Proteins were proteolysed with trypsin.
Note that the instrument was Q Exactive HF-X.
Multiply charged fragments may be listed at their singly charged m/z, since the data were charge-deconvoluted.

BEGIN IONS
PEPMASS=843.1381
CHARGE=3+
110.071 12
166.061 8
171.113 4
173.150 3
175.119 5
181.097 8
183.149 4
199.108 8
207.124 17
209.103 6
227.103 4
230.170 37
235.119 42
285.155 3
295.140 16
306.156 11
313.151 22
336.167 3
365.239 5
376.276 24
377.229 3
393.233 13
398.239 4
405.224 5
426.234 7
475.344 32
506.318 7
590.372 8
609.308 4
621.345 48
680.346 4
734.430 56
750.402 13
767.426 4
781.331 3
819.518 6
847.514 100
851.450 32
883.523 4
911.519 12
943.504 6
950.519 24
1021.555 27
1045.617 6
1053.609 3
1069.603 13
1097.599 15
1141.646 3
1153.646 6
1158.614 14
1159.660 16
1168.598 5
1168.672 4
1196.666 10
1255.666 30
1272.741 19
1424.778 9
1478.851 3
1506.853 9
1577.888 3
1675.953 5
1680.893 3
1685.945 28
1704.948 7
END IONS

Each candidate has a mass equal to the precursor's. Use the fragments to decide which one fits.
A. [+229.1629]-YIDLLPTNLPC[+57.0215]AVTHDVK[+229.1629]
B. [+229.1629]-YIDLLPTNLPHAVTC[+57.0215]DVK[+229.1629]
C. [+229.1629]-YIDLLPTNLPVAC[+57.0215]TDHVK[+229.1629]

Option B. Matched fragment ions of the b and y series: 14 for A, 20 for B and 13 for C.

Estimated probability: 0.99
Assigned peaks: 110.071 is immonium H | 171.113 is internal AV | 181.097 is internal PT-H2O | 199.108 is internal PT | 207.124 is internal PH-CO | 209.103 is internal HA | 230.170 is whole tag | 235.119 is internal PH | 295.140 is internal PTN-H2O | 306.156 is internal PHA | 313.151 is internal PTN | 365.239 is a1 | 376.276 is y1 | 393.233 is b1 | 405.224 is internal PHAV | 426.234 is internal LPTN | 475.344 is y2 | 506.318 is b2 | 590.372 is y3 | 621.345 is b3 | 734.430 is b4 | 750.402 is y4 | 819.518 is a5 | 847.514 is b5 | 851.450 is y5 | 950.519 is y6 | 1021.555 is y7 | 1045.617 is b7 | 1141.646 is b8-H2O | 1158.614 is y8 | 1159.660 is b8 | 1255.666 is y9 | 1272.741 is b9 | 1478.851 is a11 | 1506.853 is b11 | 1577.888 is b12 | 1680.893 is y13